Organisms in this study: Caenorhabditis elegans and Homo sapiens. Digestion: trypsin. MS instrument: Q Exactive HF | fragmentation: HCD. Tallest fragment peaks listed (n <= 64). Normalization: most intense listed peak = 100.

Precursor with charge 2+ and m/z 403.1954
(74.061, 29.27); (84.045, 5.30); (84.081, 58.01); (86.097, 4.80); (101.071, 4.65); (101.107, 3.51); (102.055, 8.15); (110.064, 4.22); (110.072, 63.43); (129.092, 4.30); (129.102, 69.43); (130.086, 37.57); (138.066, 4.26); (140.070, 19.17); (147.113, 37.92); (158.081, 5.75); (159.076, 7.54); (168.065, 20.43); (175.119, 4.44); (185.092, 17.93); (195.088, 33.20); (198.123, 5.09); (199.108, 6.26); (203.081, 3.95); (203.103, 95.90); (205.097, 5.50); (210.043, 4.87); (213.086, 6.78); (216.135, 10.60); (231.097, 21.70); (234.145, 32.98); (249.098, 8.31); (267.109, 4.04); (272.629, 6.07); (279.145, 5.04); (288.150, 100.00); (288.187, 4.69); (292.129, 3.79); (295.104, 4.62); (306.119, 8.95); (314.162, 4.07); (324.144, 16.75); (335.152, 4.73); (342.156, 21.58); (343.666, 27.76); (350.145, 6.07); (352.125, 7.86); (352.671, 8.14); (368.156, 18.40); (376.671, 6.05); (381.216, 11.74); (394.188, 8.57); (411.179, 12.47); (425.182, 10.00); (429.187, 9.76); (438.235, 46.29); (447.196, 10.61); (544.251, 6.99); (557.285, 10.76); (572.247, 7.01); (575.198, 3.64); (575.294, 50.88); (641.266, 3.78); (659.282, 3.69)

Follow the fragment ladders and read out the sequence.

Since the precursor at m/z 403.1954 has charge 2+, its neutral mass is 804.376 Da.

y-ion ladder, read starting at the C-terminus, from H2O plus a proton (19.018):
y1 147.113: +128.095 = K
y2 234.145: +87.032 = S
y3 381.216: +147.071 = F
y4 438.235: +57.019 = G
y5 575.294: +137.059 = H
Subtracting the last y ion from MH+: 230.09 = a gap that may be E + T, or M + V (this step gives no order)

b fragments, read from the N-terminus, starting with one proton (1.007):
b2 231.097: +230.090 = a gap that may be E + T, or M + V (this step gives no order)
b3 368.156: +137.059 = H
b4 425.182: +57.026 = G
b5 572.247: +147.065 = F
b6 659.282: +87.035 = S
MH+ - H2O - last b ion: 128.09 = K

So far the sequence reads [230.090 Da]HGFSK, with masses in place of the unread parts.

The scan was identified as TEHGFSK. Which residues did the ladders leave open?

230.090 Da is TE, whose residues add up to 230.090.
Peptide mass: 804.377 Da (calculated).

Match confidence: 0.99
Ion assignments: 74.061 a1, 84.045 Imm-E-H2O, 84.081 Imm-K-NH3, 101.107 Imm-K, 102.055 Imm-E, 110.072 Imm-H, 129.102 y1-H2O, 130.086 y1-NH3, 147.113 y1, 195.088 HG internal, 203.103 a2, 205.097 GF internal, 213.086 b2-H2O, 216.135 y2-H2O, 231.097 b2, 234.145 y2, 249.098 EH-H2O internal, 267.109 EH internal, 279.145 y5-H2O++, 288.150 y5++, 292.129 GFS internal, 342.156 HGF internal, 343.666 y6-H2O++, 350.145 b3-H2O, 352.671 y6++, 368.156 b3, 381.216 y3, 394.188 precursor-H2O++, 425.182 b4, 429.187 HGFS internal, 438.235 y4, 544.251 a5, 557.285 y5-H2O, 572.247 b5, 575.294 y5, 641.266 b6-H2O, 659.282 b6